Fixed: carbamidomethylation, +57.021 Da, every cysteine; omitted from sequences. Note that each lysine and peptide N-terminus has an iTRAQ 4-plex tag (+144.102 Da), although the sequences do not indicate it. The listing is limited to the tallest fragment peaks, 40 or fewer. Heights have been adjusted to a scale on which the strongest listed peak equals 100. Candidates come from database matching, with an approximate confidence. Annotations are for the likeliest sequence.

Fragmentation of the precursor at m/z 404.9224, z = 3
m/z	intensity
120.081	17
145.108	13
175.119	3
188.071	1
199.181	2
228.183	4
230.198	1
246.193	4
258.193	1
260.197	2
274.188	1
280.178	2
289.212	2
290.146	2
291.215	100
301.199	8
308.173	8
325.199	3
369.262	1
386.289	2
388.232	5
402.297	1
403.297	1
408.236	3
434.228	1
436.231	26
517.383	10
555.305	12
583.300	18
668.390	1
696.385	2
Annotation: Imm-F (120.081); tag ion (145.108); y1-NH3 (274.188); a1 (280.178); y1 (291.215); b1 (308.173); y2-H2O (386.289); a2 (408.236); b2 (436.231); y3 (517.383); a3 (555.305); b3 (583.300); a4 (668.390); b4 (696.385)
Best candidate: YQFLLLK
Estimated confidence: 99%
Theoretical neutral mass: 1211.7522 Da
Explained intensity: 83%
Bond coverage: 5 of 6
From protein: Serine protease 46 (Prss46, Q5M8S2)
Location: 201-207
Precursor neutral mass: 1211.745 Da

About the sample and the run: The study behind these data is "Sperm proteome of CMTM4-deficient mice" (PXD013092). Origin (species): Mus musculus. Recorded for this sample: material: sperm; itraq mix: Cmtm4 knockout and wild type. The proteins were cleaved with trypsin. Instrument of acquisition: Q Exactive.